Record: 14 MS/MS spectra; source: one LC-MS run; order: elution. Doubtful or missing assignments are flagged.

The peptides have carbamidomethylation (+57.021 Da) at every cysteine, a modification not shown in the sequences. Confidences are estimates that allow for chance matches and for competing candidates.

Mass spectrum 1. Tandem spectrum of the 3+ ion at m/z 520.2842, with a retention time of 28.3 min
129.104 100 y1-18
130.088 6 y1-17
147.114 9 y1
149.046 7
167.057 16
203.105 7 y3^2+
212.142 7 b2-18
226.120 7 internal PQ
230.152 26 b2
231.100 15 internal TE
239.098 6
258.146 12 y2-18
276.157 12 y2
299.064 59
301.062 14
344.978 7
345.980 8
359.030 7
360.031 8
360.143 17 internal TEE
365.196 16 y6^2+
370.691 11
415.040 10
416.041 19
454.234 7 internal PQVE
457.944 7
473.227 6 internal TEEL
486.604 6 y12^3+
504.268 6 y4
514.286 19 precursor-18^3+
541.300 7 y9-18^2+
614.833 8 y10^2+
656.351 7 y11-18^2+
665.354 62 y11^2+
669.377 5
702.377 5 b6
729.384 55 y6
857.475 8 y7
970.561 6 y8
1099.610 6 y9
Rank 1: TKTEELKPQVEEK - 0.99
Modifications: none | Molecular formula: C67H115N17O25 | Stretches of unproven order: P8-Q9

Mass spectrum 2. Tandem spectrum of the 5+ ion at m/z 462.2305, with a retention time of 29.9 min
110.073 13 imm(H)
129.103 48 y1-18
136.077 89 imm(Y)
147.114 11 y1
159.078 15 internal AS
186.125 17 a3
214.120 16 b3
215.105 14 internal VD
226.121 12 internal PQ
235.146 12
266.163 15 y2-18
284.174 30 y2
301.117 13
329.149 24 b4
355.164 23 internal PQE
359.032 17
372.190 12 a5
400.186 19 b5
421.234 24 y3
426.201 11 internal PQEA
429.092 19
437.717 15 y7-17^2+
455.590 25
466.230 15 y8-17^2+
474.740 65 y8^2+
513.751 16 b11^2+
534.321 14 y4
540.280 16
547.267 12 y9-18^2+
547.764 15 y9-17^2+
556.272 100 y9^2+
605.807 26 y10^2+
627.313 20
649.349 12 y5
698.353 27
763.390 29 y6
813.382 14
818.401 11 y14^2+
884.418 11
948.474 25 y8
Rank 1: GGVDASGKPQEAVYGQNDIHHK - 0.99
Modifications: none | Molecular formula: C98H151N31O34 | Stretches of unproven order: G1-V3, S6-K8, P9-E11, G15-Q16

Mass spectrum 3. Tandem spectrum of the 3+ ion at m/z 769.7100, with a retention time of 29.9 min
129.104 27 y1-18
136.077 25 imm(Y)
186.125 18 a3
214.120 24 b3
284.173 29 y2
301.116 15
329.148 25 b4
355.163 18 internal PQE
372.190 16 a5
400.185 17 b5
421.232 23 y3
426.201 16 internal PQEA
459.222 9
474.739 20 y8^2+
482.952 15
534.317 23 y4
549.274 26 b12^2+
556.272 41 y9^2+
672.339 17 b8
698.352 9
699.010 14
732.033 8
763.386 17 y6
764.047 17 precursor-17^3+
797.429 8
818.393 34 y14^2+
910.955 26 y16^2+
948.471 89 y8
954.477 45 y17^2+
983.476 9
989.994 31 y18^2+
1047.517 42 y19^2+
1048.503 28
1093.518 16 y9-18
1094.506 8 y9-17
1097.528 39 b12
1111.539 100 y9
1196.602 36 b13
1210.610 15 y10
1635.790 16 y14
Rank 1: GGVDASGKPQEAVYGQNDIHHK - 0.99
Modifications: none | Molecular formula: C98H151N31O34 | Stretches of unproven order: G1-V3, G7-K8, P9-A12, G15-Q16, N17-D18, H21-K22

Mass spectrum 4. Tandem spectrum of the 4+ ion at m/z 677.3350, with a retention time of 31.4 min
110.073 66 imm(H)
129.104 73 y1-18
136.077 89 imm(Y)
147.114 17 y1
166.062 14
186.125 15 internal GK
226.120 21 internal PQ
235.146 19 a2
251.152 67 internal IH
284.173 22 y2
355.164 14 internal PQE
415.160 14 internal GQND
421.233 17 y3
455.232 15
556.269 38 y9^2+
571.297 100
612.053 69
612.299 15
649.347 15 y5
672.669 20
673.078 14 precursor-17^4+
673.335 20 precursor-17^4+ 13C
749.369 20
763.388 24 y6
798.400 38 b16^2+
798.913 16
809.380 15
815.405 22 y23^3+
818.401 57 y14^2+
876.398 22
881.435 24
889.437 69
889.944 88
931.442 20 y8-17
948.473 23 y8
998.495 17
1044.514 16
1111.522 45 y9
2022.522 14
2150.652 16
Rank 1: YVHGGVDASGKPQEAVYGQNDIHHK - 0.90
Modifications: none | Molecular formula: C118H176N36O38 | Stretches of unproven order: Y1-V2, H3-K11, P12-V16, G18-Q19, D21-I22

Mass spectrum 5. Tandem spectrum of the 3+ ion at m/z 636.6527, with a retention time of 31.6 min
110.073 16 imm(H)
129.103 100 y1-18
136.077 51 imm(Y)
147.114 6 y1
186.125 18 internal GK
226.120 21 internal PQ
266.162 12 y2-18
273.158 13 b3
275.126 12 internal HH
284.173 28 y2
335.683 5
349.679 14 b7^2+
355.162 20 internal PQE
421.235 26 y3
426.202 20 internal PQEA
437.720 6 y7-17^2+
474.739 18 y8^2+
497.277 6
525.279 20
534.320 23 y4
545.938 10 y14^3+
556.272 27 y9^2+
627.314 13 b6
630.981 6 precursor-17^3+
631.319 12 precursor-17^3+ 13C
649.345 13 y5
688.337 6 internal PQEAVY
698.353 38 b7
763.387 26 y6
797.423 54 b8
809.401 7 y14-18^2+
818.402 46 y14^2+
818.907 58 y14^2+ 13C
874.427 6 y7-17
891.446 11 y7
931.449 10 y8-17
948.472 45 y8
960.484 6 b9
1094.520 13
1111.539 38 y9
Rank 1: SGKPQEAVYGQNDIHHK - 0.99
Modifications: none | Molecular formula: C82H126N26O27 | Stretches of unproven order: S1-K3, P4-E6

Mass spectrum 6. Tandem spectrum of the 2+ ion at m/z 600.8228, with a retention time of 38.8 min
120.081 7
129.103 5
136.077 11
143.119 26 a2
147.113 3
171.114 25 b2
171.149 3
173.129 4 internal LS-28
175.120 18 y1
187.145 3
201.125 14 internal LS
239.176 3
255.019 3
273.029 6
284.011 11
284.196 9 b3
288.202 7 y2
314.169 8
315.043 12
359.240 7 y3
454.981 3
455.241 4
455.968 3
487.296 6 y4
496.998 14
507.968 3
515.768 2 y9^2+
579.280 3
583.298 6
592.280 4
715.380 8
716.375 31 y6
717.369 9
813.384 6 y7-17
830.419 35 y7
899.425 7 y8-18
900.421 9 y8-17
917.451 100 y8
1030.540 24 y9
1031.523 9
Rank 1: GLLSNNN[Deamidated]QALR - 0.60 / GLLSNN[Deamidated]NQALR - 0.30 / GLLSNNNQ[Deamidated]ALR - 0.05

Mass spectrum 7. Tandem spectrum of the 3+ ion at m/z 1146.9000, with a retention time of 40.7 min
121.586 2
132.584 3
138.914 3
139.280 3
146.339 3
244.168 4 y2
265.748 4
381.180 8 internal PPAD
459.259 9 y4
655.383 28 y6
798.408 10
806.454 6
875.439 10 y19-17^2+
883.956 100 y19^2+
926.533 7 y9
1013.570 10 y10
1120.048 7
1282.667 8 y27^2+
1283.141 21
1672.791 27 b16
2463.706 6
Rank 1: TTESIDLDPTKPESASPPADGTGSASGTLPVSQPK - 0.60

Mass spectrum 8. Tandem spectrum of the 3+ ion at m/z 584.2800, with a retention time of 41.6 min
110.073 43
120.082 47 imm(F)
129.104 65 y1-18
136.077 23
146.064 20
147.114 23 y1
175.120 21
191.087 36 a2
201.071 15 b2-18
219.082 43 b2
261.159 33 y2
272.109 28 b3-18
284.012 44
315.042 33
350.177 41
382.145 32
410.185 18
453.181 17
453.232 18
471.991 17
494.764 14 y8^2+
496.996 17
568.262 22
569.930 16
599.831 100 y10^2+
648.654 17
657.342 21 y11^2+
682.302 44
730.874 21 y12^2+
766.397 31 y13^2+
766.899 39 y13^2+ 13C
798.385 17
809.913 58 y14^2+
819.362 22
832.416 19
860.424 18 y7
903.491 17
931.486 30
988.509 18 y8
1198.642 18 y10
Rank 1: MSAFDPLKNQDEINK at M+1 - 0.90
Modifications: none | Molecular formula: C75H120N20O26S | Stretches of unproven order: P6-L7, N9-I13

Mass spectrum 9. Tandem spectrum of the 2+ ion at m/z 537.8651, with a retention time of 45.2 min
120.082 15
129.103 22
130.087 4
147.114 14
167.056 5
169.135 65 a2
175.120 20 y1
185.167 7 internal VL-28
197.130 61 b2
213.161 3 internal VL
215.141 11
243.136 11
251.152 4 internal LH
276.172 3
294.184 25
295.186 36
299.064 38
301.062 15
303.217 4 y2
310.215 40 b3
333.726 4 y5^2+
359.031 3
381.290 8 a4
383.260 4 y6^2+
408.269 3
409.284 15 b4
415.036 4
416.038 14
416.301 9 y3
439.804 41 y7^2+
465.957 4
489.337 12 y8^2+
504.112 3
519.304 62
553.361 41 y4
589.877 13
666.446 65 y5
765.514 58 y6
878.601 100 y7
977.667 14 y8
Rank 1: PVLVLHLKR - 0.99
Modifications: none | Molecular formula: C51H91N15O10 | Stretches of unproven order: none

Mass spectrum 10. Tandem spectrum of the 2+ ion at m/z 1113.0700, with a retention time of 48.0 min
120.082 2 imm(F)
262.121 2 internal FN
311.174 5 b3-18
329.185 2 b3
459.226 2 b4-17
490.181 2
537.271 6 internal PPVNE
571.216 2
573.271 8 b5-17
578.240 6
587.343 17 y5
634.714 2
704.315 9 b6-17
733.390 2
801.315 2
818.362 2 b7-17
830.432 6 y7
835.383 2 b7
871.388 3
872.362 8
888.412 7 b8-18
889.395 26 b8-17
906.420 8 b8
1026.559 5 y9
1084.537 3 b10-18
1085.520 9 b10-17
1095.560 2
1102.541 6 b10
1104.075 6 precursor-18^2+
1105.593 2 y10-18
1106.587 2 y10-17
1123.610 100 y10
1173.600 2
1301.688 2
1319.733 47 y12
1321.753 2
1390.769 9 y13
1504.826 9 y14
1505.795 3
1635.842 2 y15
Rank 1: QTVFNMNAPVPPVNEPETLK - 0.90
Modifications: none | Molecular formula: C99H157N25O31S | Stretches of unproven order: Q1-V3, F4-N5, P9-V10, P12-V13, N14-E15, P16-K20

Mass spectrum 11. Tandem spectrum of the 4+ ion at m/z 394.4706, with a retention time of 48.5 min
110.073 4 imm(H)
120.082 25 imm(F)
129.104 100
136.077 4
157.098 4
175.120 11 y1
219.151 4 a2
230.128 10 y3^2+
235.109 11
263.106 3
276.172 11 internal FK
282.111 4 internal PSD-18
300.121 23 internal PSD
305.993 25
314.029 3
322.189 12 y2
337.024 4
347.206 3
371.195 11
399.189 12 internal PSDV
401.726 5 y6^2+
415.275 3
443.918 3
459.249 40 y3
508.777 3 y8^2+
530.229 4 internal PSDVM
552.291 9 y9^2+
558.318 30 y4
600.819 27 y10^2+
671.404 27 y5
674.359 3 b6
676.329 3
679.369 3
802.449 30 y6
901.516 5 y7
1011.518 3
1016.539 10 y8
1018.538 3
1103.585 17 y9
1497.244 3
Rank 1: VFKPSDVMLVHFR - 0.99
Modifications: none | Molecular formula: C74H115N19O17S | Stretches of unproven order: V1-K3

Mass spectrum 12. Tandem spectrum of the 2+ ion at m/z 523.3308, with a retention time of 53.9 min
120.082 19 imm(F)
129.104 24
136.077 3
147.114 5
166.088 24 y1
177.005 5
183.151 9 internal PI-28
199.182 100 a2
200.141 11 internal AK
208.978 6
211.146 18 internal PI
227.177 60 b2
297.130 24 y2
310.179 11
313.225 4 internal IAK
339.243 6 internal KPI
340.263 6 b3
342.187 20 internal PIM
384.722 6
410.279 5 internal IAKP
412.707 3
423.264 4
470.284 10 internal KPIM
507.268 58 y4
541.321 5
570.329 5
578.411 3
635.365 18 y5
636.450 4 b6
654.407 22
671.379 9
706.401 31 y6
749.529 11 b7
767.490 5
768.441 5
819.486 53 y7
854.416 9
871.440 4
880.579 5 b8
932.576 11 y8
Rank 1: ILIAKPIMF - 0.99
Modifications: none | Molecular formula: C52H88N10O10S | Stretches of unproven order: none

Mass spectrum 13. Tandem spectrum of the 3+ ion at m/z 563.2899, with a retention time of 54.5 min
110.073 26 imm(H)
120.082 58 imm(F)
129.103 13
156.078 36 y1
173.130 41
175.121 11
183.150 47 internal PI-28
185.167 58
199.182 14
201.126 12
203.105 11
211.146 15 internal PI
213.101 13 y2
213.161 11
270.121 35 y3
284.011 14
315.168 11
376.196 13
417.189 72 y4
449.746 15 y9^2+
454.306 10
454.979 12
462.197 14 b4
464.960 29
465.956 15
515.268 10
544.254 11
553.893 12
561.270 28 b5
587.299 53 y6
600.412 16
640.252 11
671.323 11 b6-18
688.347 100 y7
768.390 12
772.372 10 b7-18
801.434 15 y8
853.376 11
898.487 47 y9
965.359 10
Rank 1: QADFVQTPITGIFGGH - 0.99
Modifications: none | Molecular formula: C77H114N20O23 | Stretches of unproven order: Q1-F4, Q6-T7, G11-I12

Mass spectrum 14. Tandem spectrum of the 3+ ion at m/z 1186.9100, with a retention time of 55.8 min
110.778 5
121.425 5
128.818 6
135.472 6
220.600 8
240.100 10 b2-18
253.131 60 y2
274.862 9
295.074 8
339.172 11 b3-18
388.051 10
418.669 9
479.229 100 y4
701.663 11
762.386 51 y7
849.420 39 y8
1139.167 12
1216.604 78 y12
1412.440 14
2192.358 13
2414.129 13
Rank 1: EQVDEWTVETVEVVNSLQQQPQAASPSVPEPH at M+1 - 0.45

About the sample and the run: Source organism: Homo sapiens. Fragmentation method: HCD.